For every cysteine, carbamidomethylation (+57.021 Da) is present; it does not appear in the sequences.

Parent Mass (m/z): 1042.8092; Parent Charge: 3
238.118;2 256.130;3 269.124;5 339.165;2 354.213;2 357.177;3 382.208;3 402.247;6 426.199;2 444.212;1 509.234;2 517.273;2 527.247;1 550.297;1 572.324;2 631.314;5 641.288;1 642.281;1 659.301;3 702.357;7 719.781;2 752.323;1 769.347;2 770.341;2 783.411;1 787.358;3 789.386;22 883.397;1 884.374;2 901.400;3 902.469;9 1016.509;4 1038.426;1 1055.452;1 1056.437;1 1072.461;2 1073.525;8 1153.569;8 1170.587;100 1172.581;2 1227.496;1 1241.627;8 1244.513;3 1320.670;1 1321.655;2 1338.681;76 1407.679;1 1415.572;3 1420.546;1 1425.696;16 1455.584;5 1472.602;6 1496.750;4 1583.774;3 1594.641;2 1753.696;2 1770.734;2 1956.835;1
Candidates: {"PSATSTNGANGNGN[Deamidated]GNGASASPAPGNLSANDNIR": "80%", "PSATSTNGANGN[Deamidated]GNGNGASASPAPGNLSANDNIR": "15%"}
The doubt is over which residue is modified.
Species: Sordaria macrospora
Peak annotations (best match):
y3: 402.247
y4: 517.273
y5: 631.314
y6: 702.357
y7: 789.386
y8: 902.469
y9: 1016.509
y10: 1073.525
y11: 1170.587
y12: 1241.627
y13: 1338.681
y14: 1425.696
y15: 1496.750
y16: 1583.774
b3: 256.130
b4: 357.177
b5: 444.212
b7: 659.301
b9: 787.358
b10: 901.400
b12: 1072.461
b14: 1244.513
b16: 1415.572
b17: 1472.602
b23: 1956.835
y11-NH3: 1153.569
y13-H2O: 1320.670
y13-NH3: 1321.655
y14-H2O: 1407.679
b3-H2O: 238.118
b4-H2O: 339.165
b5-H2O: 426.199
b6-H2O: 527.247
b7-H2O: 641.288
b7-NH3: 642.281
b9-H2O: 769.347
b9-NH3: 770.341
b10-H2O: 883.397
b10-NH3: 884.374
b12-NH3: 1055.452
b14-NH3: 1227.496
b17-NH3: 1455.584
b21-H2O: 1770.734
int(PGN): 269.124
int(PGNL): 382.208
int(PAPGNL): 550.297

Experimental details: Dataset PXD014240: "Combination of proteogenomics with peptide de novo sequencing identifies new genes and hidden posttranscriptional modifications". The sample was sourced from Sordaria macrospora. Experimental condition: strain: R19027 (wild type); genotype: wild type; genome: PRJNA391581; material: mycelium; time: 7 days; medium: BMM liquid medium; method: trypsin digestion, pH 8. Proteins were digested with trypsin.